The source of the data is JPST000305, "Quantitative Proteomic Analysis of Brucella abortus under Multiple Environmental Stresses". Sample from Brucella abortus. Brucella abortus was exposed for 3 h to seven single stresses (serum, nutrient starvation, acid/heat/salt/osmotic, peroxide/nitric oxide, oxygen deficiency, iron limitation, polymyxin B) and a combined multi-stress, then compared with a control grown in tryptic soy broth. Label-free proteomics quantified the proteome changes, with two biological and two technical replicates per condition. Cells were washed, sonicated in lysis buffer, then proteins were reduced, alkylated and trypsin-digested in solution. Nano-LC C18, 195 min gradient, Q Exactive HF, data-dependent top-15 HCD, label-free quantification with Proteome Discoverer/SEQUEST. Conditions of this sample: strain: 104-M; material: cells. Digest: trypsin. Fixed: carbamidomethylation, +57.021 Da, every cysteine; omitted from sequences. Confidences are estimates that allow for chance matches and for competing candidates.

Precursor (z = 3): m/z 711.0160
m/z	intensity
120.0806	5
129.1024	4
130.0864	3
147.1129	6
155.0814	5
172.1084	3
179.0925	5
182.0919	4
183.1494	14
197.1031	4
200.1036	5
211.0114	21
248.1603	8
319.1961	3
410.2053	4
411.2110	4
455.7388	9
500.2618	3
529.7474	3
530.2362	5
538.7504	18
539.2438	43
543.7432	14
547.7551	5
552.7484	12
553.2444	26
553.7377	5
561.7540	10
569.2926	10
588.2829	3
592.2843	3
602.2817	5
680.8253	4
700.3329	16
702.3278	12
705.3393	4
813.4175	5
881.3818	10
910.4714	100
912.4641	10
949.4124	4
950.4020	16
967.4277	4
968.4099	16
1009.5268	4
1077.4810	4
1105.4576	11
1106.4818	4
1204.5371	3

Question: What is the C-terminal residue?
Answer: Lysine, K.

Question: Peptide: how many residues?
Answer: The peptide is 19 residues long.

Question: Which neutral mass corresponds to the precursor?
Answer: 2130.026 Da, calculated as (m/z − 1.00728) × 3.

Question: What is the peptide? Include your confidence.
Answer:
- QALDEHGFSHVPIMSYATK [99%]

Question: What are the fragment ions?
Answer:
147.1129,y1
248.1603,y2
319.1961,y3
569.2926,y5
700.3329,y6
813.4175,y7
910.4714,y8
455.7388,y8^2
200.1036,b2
561.7540,b10^2
129.1024,y1-H2O
130.0864,y1-NH3
182.0919,b2-H2O
410.2053,b4-H2O
539.2438,b5-H2O
881.3818,b8-NH3
967.4277,b9-H2O
968.4099,b9-NH3
552.7484,b10-H2O^2
553.2444,b10-NH3^2
1204.5371,b11-NH3
602.2817,b11-H2O^2
172.1084,a2
705.3393,parent-NH3^3
592.2843,internal PIMSY
120.0806,imm F